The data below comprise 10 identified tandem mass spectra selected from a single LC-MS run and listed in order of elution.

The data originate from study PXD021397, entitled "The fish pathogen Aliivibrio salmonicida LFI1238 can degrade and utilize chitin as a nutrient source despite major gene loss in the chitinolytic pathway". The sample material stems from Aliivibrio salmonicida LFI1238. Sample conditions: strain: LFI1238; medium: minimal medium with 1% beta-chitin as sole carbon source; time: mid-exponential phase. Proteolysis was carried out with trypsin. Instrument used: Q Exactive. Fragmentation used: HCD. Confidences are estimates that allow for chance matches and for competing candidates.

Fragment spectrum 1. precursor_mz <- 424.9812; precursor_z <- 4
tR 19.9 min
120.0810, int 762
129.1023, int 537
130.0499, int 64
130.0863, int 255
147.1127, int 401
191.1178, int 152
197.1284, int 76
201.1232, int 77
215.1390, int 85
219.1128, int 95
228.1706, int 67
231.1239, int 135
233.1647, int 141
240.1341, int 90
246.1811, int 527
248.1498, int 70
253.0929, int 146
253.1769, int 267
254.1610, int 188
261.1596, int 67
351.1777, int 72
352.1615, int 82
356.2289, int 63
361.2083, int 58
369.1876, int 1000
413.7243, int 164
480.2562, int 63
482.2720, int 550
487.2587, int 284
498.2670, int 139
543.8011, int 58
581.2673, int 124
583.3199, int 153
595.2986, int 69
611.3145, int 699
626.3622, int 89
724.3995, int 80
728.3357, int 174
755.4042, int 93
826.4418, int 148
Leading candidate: RPDLEIFAEKHDVK, 99%
Interpreted peaks:
y1 147.11
y2 246.18
y3 361.21
y4 498.27
y5 626.36
y6 755.40
y7 826.44
y7 2+ 413.72
y8 2+ 487.26
y9 2+ 543.80
b2 254.16
b3 369.19
b4 482.27
b5 611.31
b6 724.40
y1-H2O 129.10
y1-NH3 130.09
y2-H2O 228.17
y4-H2O 480.26
b3-H2O 351.18
b3-NH3 352.16
a5 583.32
int(FA-CO) 191.12
int(FA) 219.11
int(IF-CO) 233.16
int(HD) 253.09
int(IF) 261.16
immonium F 120.08

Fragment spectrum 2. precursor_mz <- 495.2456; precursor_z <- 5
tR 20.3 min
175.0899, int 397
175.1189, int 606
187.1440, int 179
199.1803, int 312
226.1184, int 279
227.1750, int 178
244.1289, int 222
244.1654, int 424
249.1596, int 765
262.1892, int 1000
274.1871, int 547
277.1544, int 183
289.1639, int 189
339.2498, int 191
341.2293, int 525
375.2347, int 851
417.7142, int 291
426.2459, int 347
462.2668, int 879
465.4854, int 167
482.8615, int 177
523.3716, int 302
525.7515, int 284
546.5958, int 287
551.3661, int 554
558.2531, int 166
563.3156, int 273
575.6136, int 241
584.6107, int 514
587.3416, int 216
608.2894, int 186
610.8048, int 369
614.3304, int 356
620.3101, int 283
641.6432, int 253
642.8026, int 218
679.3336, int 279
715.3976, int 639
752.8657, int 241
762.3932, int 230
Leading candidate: AMDKIFTLHADHEQNASTSTVR, 90%
Interpreted peaks:
y1 175.12
y2 274.19
y3 375.23
y4 462.27
y5 563.32
b14 3+ 546.60
b15 3+ 584.61
b16 3+ 608.29
a2 175.09

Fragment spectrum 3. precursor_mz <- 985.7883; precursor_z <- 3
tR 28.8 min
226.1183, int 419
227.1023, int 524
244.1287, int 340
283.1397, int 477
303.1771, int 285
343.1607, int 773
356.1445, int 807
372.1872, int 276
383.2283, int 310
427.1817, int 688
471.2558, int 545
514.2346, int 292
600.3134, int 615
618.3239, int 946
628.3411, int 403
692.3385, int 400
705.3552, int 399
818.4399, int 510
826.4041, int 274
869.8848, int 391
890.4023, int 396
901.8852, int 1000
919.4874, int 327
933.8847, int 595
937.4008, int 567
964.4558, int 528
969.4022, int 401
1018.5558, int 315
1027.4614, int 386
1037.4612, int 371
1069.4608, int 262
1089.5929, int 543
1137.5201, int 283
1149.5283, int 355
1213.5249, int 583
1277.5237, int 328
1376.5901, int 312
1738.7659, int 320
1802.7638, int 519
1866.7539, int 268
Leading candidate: VAGDKFSITVAPEEAYGEHM[Oxidation]DEM[Oxidation]IQR, 90%
Interpreted peaks:
y2 303.18
y5 692.34
y10 1277.52
y15 1866.75
y15 2+ 933.88
y16 2+ 969.40
y18 2+ 1069.46
b4 343.16
b5 471.26
b6 618.32
b7 705.36
b8 818.44
b9 919.49
b10 1018.56
b11 1089.59
y5-CH4SO 628.34
y7-CH4SO 890.40
y8-CH4SO 1027.46
y10-CH4SO 1213.52
y11-CH4SO 1376.59
y15-CH4SO 1802.76
y15-CH4SO 2+ 901.89
y16-CH4SO 2+ 937.40
y18-CH4SO 2+ 1037.46
b6-H2O 600.31
precursor-CH4SO 3+ 964.46
int(PE) 227.10
int(DK) 244.13
int(PEE) 356.14
int(AGDK) 372.19
int(APEE) 427.18

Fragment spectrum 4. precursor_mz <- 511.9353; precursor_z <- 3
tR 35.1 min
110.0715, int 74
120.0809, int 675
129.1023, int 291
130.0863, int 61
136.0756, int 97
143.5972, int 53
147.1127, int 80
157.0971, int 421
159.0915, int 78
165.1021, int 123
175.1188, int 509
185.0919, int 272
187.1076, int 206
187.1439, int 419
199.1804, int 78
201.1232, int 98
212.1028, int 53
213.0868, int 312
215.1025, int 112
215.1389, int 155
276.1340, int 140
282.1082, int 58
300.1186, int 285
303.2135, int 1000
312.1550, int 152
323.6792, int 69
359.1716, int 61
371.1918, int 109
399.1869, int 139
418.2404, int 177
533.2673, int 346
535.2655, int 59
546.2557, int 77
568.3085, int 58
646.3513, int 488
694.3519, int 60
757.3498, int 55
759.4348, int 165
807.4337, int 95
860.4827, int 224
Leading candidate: SPDVFQTLIDDKR, 99%
Interpreted peaks:
y1 175.12
y2 303.21
y3 418.24
y4 533.27
y5 646.35
y5 2+ 323.68
y6 759.43
y7 860.48
y9 2+ 568.31
b2 185.09
b3 300.12
b4 399.19
b5 546.26
y2-NH3 2+ 143.60
b3-H2O 282.11
b7-H2O 757.35
a2 157.10
a4 371.19
int(DV-CO) 187.11
int(TL-CO) 187.14
int(PD) 213.09
int(DV) 215.10
int(TL) 215.14
int(FQ) 276.13
int(PDV) 312.16
immonium F 120.08

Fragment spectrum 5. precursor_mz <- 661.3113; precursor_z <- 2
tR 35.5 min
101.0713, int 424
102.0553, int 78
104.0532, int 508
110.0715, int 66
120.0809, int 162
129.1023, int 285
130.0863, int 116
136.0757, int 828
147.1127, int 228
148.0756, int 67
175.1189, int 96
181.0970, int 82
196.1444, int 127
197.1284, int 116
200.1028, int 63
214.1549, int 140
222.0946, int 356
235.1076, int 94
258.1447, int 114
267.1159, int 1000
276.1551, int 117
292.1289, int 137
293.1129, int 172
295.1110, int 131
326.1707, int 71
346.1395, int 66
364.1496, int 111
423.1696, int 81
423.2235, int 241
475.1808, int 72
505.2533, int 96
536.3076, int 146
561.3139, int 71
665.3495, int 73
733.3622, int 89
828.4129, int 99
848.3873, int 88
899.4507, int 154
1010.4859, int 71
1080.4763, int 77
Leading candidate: MYQAYEIFEK, 99%
Interpreted peaks:
y1 147.11
y2 276.16
y3 423.22
y4 536.31
y5 665.35
y6 828.41
y7 899.45
b2 295.11
b3 423.17
y1-H2O 129.10
y1-NH3 130.09
y2-H2O 258.14
y8-NH3 1010.49
y8-H2O 2+ 505.25
a2 267.12
int(QA) 200.10
int(AY) 235.11
int(YQ) 292.13
int(YE) 293.11
int(AYE-H2O) 346.14
int(AYE) 364.15
immonium Q 101.07
immonium E 102.06
immonium M 104.05
immonium F 120.08
immonium Y 136.08

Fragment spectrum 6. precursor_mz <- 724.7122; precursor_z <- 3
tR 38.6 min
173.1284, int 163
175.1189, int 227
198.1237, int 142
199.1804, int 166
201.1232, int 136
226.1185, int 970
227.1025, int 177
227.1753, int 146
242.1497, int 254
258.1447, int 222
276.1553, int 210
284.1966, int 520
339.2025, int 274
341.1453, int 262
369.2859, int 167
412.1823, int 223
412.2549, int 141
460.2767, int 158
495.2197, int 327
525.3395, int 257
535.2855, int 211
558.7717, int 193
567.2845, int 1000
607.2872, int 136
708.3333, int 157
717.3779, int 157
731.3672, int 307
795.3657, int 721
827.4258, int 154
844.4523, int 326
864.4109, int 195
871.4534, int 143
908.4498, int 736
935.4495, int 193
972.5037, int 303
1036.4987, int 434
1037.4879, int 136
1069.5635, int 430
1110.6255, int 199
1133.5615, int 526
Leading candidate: LGLLQPENATVTAM[Oxidation]EQAIEK, 90%
Interpreted peaks:
y2 276.16
y4 460.28
y6 717.38
y7 864.41
y8 935.45
y9 1036.50
b3 284.20
b5 525.34
y2-H2O 258.14
y8-CH4SO 871.45
y9-CH4SO 972.50

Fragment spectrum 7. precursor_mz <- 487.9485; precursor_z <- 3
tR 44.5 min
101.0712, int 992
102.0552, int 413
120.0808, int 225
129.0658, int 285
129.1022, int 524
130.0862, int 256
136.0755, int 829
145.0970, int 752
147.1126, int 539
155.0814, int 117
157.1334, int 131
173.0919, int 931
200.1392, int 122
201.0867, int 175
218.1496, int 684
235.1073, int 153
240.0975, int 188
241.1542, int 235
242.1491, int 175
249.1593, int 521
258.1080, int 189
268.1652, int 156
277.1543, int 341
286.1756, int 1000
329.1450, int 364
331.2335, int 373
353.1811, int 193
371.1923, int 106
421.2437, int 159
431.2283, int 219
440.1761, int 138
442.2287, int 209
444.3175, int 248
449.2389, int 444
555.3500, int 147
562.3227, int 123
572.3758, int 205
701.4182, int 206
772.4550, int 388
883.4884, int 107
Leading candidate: TAIYLQAEQLLAK, 99%
Interpreted peaks:
y1 147.11
y2 218.15
y3 331.23
y4 444.32
y5 572.38
y6 701.42
y7 772.46
b2 173.09
b3 286.18
b4 449.24
b5 562.32
y1-H2O 129.10
y1-NH3 130.09
y2-H2O 200.14
y5-NH3 555.35
y8-NH3 883.49
b2-H2O 155.08
b3-H2O 268.17
b4-H2O 431.23
a2 145.10
a4 421.24
int(AE) 201.09
int(EQ-H2O) 240.10
int(LQ) 242.15
int(IY-CO) 249.16
int(EQ) 258.11
int(IY) 277.15
int(QAE) 329.15
int(EQL-H2O) 353.18
int(EQL) 371.19
int(LQAE) 442.23
immonium Q 101.07
immonium E 102.06
immonium Y 136.08

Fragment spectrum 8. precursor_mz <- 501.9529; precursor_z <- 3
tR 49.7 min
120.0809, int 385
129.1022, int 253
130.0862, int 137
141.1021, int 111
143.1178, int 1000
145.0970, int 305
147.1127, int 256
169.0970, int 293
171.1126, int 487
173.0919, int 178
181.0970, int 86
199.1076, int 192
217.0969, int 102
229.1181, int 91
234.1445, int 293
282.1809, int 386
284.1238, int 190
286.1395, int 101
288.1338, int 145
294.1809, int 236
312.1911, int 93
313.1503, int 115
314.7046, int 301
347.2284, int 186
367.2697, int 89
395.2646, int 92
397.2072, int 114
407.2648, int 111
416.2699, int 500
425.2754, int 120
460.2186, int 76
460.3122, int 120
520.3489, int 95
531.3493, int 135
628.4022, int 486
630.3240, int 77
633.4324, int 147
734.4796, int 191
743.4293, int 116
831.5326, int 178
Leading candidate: TAFSALGLDPALISK, 99%
Interpreted peaks:
y1 147.11
y2 234.14
y3 347.23
y4 460.31
y5 531.35
y6 628.40
y6 2+ 314.70
y7 743.43
b2 173.09
y1-H2O 129.10
y1-NH3 130.09
b5-H2O 460.22
b7-H2O 630.32
a2 145.10
int(PAL) 282.18
int(DPA) 284.12
int(GLD) 286.14
int(PALI) 395.26
int(LDPA) 397.21
immonium F 120.08
Probably co-isolated: GIPTLLLFK (2+), giving b2 171.11, y2 294.18, y3 407.26, y4 520.35, y5 633.43, y6 734.48, y7 831.53

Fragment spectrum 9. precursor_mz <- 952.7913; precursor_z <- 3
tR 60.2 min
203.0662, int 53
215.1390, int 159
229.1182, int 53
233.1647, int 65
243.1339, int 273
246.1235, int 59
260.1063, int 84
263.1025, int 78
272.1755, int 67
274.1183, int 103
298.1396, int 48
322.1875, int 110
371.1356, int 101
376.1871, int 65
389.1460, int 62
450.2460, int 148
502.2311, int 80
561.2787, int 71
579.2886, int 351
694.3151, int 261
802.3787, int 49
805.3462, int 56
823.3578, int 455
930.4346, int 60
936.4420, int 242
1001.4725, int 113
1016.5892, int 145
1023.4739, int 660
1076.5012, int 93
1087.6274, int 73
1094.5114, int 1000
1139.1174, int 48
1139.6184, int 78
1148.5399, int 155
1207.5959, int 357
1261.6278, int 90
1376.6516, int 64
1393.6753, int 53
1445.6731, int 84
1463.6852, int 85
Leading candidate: LEMQGDKQAFIDSWIASLEDEQFR, 99%
Interpreted peaks:
y2 322.19
y3 450.25
y4 579.29
y5 694.32
y6 823.36
y7 936.44
y8 1023.47
y9 1094.51
y10 1207.60
y11 1393.68
b2 243.13
b4 502.23
b7 802.38
b8 930.43
b9 1001.47
b10 1148.54
b11 1261.63
b12 1376.65
b13 1463.69
y4-H2O 561.28
y6-H2O 805.35
y9-H2O 1076.50
b13-H2O 1445.67
a2 215.14
int(DS) 203.07
int(ID) 229.12
int(SW-CO) 246.12
int(MQ) 260.11
int(SW) 274.12
int(EMQ-H2O) 371.14
int(FID) 376.19
int(EMQ) 389.15

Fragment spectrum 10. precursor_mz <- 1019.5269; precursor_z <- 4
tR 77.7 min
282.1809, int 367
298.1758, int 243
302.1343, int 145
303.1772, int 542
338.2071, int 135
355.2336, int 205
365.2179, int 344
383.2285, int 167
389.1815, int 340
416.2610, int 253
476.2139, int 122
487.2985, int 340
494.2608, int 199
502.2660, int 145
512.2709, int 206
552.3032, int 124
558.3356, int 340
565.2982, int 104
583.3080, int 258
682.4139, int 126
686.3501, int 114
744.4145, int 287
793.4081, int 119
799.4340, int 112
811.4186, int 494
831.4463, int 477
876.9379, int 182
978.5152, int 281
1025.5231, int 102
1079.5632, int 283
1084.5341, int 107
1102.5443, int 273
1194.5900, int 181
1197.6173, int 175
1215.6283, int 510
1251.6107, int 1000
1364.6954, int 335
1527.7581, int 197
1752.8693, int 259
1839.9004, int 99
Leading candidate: QLLVDLSEM[Oxidation]GIPLATEALDPISPQYIGDTFSWAAIGAR, 99%
Interpreted peaks:
y3 303.18
y4 416.26
y5 487.30
y6 558.34
y7 744.41
y8 831.45
y9 978.52
y10 1079.56
y11 1194.59
y12 1251.61
y13 1364.70
y14 1527.76
y16 1752.87
y16 2+ 876.94
y17 1839.90
y19 2+ 1025.52
b3 355.23
b6 682.41
b10 1102.54
b11 1215.63
b3-NH3 338.21
b5-NH3 552.30
b10-H2O 1084.53
b11-H2O 1197.62
int(PLA) 282.18
int(PIS) 298.18
int(ATE) 302.13
int(PLAT) 383.23
int(PQY) 389.18
int(SPQY) 476.21
int(PQYI) 502.27
int(PLATE) 512.27
int(PLATEA) 583.31
int(PISPQY) 686.35